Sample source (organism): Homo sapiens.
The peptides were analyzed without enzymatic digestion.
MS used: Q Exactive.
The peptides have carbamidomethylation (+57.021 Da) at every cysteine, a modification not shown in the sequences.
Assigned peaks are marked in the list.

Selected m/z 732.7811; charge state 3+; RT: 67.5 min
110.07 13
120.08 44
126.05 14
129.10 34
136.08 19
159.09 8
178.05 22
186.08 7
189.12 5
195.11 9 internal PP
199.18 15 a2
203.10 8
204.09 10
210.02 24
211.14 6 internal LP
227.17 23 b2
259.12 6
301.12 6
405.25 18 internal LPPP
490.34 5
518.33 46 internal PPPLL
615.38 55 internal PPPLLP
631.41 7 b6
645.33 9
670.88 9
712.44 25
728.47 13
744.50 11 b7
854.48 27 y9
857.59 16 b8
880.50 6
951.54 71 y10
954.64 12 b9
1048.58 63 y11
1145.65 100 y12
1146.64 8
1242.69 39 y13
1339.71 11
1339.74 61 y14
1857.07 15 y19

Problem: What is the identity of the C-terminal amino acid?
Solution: Alanine [A].

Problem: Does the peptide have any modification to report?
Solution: No, nothing to report.

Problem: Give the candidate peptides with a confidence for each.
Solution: LLLPPPLLPPPPPPANARLAAA
Reliability: 99%

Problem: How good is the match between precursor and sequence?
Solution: Calculation gives m/z 732.7804, hence an error of +0.9 ppm.

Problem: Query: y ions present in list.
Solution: y9, y10, y11, y12, y13, y14 and y19.

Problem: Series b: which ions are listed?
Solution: b2, b6, b7, b8 and b9.

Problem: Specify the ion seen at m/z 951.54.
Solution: The identity of the m/z 951.54 peak is y10: the last 10 residues (PPANARLAAA), charge 1+.